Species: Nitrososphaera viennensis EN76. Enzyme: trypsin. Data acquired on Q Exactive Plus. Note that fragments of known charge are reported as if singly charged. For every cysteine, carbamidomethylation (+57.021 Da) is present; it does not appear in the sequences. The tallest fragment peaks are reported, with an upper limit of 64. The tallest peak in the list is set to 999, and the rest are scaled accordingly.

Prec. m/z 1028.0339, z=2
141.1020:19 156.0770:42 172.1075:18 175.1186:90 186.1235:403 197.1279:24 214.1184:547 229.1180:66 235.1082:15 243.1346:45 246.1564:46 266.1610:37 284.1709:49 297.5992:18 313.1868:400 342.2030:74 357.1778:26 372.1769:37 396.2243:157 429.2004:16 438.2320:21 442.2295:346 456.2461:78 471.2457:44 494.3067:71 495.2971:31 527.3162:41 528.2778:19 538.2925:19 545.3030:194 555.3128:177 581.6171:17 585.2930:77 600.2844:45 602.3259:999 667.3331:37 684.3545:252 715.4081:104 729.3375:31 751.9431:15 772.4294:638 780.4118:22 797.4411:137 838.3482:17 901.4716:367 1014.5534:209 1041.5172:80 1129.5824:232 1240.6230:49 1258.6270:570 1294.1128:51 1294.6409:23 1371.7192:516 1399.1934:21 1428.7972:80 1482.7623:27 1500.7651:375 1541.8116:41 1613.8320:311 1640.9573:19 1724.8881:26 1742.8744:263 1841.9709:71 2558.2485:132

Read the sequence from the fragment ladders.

The precursor ion at m/z 1028.0339 carries charge 2+, so its neutral mass is 2054.053 Da.

y ladder (C-terminus first), start = water + proton (19.018):
y1 175.1186: +156.1008 = R
y2 246.1564: +71.0378 = A
y? 545.3030: +299.1466 = a gap, perhaps L/I + W
y? 602.3259: +57.0229 = G
y? 715.4081: +113.0822 = L/I
y? 772.4294: +57.0213 = G
y? 901.4716: +129.0422 = E
y? 1014.5534: +113.0818 = L/I
y? 1129.5824: +115.0290 = D
y? 1258.6270: +129.0446 = E
y? 1371.7192: +113.0922 = L/I
y? 1500.7651: +129.0459 = E
y? 1613.8320: +113.0669 = L/I
y? 1742.8744: +129.0424 = E
Taking the last y ion from MH+ leaves 312.19 = perhaps R + R

b series from the N-terminal end, starting value H+ (1.007):
b2 214.1184: +213.1111 = a gap, perhaps G + R, or N + V
b3 313.1868: +99.0684 = V
b4 442.2295: +129.0427 = E
b5 555.3128: +113.0833 = L/I
b6 684.3545: +129.0417 = E
b7 797.4411: +113.0866 = L/I
b9 1041.5172: +244.0761 = a gap, perhaps D + E, or M(+15.99) + P

Together the steps give <gap 213.1111>VELELEDLEGLG<gap 299.1466>AR, with each open stretch written as its mass. L = Leu or Ile.

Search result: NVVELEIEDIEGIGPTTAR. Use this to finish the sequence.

NV weighs 213.111, for the gap of 213.1111.
PTT weighs 299.148, for the gap of 299.1466.
Whole peptide: calculated 2054.053 Da, measured 2054.053.

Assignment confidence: 99%
Ions assigned: y6+ at 602.3259; y8+ at 772.4294; y12+ at 1258.6270; b2+ at 214.1184; y13+ at 1371.7192; a2+ at 186.1235; b3+ at 313.1868; y14+ at 1500.7651; y9+ at 901.4716; b4+ at 442.2295; y15+ at 1613.8320; y16+ at 1742.8744; b6+ at 684.3545; y11+ at 1129.5824; y10+ at 1014.5534; y5+ at 545.3030; b5+ at 555.3128; b7+ at 797.4411; y7+ at 715.4081; y1+ at 175.1186; b9+ at 1041.5172; y6-NH3+ at 585.2930; internal-VEL at 342.2030; internal-VE at 229.1180; y12-H2O+ at 1240.6230; y2+ at 246.1564; internal-EL at 243.1346; internal-VELE at 471.2457; a5+ at 527.3162; internal-ELE at 372.1769; b6-NH3+ at 667.3331; internal-EGIG at 357.1778; b7-NH3+ at 780.4118; y5-NH3+ at 528.2778